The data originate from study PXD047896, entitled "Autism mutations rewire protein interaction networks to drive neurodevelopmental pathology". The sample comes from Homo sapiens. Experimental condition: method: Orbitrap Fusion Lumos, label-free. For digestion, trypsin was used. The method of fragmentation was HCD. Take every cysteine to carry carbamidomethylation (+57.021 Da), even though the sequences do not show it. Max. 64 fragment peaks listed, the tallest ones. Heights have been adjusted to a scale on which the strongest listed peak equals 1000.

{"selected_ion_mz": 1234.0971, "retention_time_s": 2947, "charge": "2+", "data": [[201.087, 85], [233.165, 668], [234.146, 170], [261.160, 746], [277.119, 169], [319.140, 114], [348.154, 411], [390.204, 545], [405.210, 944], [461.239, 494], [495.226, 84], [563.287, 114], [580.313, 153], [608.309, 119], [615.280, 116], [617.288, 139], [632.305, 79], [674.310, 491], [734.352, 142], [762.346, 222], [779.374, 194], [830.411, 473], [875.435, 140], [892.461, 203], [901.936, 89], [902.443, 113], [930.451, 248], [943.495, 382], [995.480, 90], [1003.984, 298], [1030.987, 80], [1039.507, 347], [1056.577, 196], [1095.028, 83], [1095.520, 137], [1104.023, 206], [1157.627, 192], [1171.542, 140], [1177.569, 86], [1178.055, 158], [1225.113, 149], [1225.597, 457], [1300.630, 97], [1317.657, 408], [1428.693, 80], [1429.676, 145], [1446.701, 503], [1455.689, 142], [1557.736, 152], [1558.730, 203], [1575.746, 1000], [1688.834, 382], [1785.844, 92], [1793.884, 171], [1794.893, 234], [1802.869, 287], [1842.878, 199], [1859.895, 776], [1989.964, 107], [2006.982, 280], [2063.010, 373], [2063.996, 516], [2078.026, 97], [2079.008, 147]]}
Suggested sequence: LFEAFGNIEECTILRGPDGNSK
Reliability: 0.99
Next best: none in contention
Elemental formula: C107H167N29O36S
Calculated monoisotopic mass: 2466.1849 Da
Mass error: -2.1 ppm
Bonds covered: 18 of 21
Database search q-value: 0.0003
Protein match: CUGBP Elav-like family member 4 (CELF4, Q9BZC1)
Residues: 171-192
Precursor neutral mass: 2466.180 Da
Ion assignments:
201.087  int(EA)
233.165  a2
234.146  y2
261.160  b2
277.119  int(FE)
319.140  int(FGN)
348.154  int(FEA)
390.204  b3
405.210  y4
461.239  b4
495.226  int(FEAF)
580.313  a5
608.309  b5
617.288  y6
674.310  y7
762.346  b7-NH3
779.374  b7
830.411  y8
875.435  b8-NH3
892.461  b8
901.936  y16++
902.443  y16++ M+1
930.451  y17++
943.495  y9
995.480  y18-NH3++
1003.984  y18++
1030.987  y19-NH3++
1039.507  y19++
1056.577  y10
1095.028  y20-H2O++
1095.520  y20-NH3++
1104.023  y20++
1157.627  y11
1177.569  y21++
1225.597  parent-NH3++
1300.630  y12-NH3
1317.657  y12
1428.693  y13-H2O
1429.676  y13-NH3
1446.701  y13
1557.736  y14-H2O
1558.730  y14-NH3
1575.746  y14
1688.834  y15
1785.844  y16-NH3
1793.884  b15
1794.893  b15 M+1
1802.869  y16
1842.878  y17-NH3
1859.895  y17
2063.010  b18
2063.996  b18 M+1